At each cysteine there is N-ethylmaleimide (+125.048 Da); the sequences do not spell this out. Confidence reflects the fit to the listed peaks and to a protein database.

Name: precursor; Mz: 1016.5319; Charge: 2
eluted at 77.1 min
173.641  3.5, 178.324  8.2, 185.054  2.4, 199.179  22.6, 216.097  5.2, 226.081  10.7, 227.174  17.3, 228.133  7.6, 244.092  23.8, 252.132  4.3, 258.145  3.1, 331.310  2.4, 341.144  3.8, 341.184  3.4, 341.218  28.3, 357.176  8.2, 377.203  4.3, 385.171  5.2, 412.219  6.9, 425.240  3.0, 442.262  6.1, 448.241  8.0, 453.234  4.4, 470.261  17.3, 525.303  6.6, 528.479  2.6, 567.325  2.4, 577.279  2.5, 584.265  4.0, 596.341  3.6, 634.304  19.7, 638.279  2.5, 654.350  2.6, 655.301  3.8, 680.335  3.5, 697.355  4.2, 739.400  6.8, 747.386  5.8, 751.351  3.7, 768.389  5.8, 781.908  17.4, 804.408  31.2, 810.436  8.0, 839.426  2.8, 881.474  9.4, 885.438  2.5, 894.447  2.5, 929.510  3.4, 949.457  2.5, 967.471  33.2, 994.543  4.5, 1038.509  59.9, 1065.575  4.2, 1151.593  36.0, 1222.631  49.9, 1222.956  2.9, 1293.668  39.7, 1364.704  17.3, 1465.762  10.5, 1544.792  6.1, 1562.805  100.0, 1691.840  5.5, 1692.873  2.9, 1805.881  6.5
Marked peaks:
m/z 377.20: y3
m/z 448.24: y4
m/z 577.28: y5
m/z 634.30: y6
m/z 747.39: y7
m/z 804.41: y8
m/z 967.47: y9
m/z 1038.51: y10
m/z 1151.59: y11
m/z 1222.63: y12
m/z 1293.67: y13
m/z 1364.70: y14
m/z 1465.76: y15
m/z 1562.81: y16
m/z 781.91: y16++
m/z 1691.84: y17
m/z 1805.88: y18
m/z 227.17: b2
m/z 341.22: b3
m/z 470.26: b4
m/z 739.40: b7
m/z 810.44: b8
m/z 881.47: b9
m/z 258.15: y2-H2O
m/z 949.46: y9-H2O
m/z 1544.79: y16-H2O
m/z 894.45: y18-H2O++
m/z 453.23: b4-NH3
m/z 199.18: a2
m/z 442.26: a4
m/z 216.10: internal-NE-CO
m/z 226.08: internal-NE-H2O
m/z 228.13: internal-IN
m/z 244.09: internal-NE
m/z 341.14: internal-NEP
m/z 341.18: internal-PTAA
m/z 357.18: internal-INE
m/z 412.22: internal-PTAAA
m/z 525.30: internal-PTAAAI
Candidate: IINEPTAAAIAYGLGEATEK 99%
Modifications: none; Formula: C90H146N22O31; Error: -1.6 ppm; Share of listed intensity explained: 88%; Bonds covered: 16 of 19

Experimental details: Species in the dataset: Yarrowia lipolytica and Rhodotorula toruloides. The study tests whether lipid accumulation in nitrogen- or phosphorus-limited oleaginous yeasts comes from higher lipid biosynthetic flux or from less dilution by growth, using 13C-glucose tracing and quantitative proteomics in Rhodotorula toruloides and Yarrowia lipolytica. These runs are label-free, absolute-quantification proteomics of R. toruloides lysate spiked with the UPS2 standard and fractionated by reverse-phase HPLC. Sample details: strain: IFO0880; material: cells; method: label-free data-dependent acquisition, Orbitrap Fusion Lumos. Protease for the digest: trypsin. MS2 fragmentation method: HCD.